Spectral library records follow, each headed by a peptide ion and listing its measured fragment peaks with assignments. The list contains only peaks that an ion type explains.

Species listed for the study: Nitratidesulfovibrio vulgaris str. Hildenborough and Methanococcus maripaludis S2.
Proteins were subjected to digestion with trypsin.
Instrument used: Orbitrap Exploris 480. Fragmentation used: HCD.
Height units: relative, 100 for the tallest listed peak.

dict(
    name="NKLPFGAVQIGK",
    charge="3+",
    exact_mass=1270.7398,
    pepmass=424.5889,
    msms=[(101.071, 10, "immonium Q"), (120.081, 100, "immonium F"), (129.103, 17, "y1-H2O+"), (147.113, 10, "y1+"), (186.124, 17, "y2-H2O+"), (204.135, 26, "y2+"), (243.146, 12, "b2+"), (272.677, 9, "y5++"), (299.172, 8, "int. AVQ"), (317.219, 37, "y3+"), (338.219, 22, "b3-H2O+"), (356.233, 42, "b3+"), (427.269, 15, "y4-H2O+"), (428.248, 32, "y4-NH3+"), (445.278, 31, "y4+"), (453.283, 48, "b4+"), (615.380, 13, "y6+"), (657.372, 20, "b6+"), (672.406, 63, "y7+"), (728.408, 18, "b7+"), (819.473, 9, "y8+")]
)
Certainty: confident, 99%